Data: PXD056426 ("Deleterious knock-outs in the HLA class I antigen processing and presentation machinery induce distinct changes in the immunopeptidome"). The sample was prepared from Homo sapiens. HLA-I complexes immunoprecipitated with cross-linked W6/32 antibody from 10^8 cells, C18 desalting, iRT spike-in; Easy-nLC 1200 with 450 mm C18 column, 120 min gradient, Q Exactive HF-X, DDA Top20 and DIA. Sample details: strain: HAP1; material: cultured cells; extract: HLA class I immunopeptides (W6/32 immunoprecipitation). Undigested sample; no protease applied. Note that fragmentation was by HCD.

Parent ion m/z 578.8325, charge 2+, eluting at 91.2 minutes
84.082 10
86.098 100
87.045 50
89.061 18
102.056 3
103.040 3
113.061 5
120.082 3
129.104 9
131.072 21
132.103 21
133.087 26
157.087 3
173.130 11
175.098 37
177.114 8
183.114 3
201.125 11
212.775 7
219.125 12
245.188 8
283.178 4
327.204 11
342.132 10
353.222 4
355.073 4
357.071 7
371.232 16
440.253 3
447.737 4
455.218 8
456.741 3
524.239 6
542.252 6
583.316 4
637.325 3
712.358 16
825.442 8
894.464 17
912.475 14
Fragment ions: y1 = 132.103; y2 = 245.188; b3 = 371.232; b5 = 583.316; b6 = 712.358; b7 = 825.442; b8 = 912.475; b8^2 = 456.741; b3-H2O = 353.222; b8-H2O = 894.464; b8-H2O^2 = 447.737; IS-CO internal = 173.130; IS-H2O internal = 183.114; IS internal = 201.125; PDE internal = 342.132; EIPD internal = 455.218; PDEIS internal = 542.252; immonium K-NH3 = 84.082; immonium L/I = 86.098; immonium E = 102.056
Sequence: KEIPDEISIL (0.98)
Modified residues: none
Molecular formula: C52H89N11O18
Calculated mass: 1155.6387 Da
Precursor error: +10.1 ppm
Cleavages seen: 6 of 9
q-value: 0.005
Source protein: Pigment epithelium-derived factor (SERPINF1, P36955)
Protein's organism: Homo sapiens
Observed mass: 1155.650 Da